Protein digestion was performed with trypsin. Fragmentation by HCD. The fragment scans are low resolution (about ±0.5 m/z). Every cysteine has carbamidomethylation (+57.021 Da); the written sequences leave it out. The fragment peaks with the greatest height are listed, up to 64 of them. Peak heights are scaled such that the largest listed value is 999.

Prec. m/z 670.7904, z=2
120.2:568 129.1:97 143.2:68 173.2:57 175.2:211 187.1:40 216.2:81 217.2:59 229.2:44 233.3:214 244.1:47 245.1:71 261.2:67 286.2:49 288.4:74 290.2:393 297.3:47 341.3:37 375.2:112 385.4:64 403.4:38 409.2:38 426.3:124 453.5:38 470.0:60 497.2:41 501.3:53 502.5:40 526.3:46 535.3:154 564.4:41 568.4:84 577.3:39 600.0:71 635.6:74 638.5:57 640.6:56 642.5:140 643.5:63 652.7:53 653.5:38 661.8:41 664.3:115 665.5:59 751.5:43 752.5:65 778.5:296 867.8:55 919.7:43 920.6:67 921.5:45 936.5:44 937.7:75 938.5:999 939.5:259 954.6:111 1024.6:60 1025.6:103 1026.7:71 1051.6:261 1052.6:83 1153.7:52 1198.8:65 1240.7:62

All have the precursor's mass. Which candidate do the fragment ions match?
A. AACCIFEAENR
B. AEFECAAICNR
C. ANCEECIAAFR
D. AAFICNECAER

Candidate D: AAFICNECAER. Matches (b and y ions) = 6 for A, 4 for B, 3 for C and 15 for D.

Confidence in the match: confident, 99%
Assigned peaks: 120.2 -> imm(F), 143.2 -> b2+, 175.2 -> y1+, 286.2 -> y2-H2O+, 290.2 -> b3+, 375.2 -> y3+, 385.4 -> b4-H2O+, 403.4 -> b4+, 526.3 -> y8++, 535.3 -> y4+, 600.0 -> y9++, 661.8 -> precursor-H2O++, 664.3 -> y5+, 665.5 -> y5+ iso1, 778.5 -> y6+, 938.5 -> y7+, 939.5 -> y7+ iso1, 1051.6 -> y8+, 1052.6 -> y8+ iso1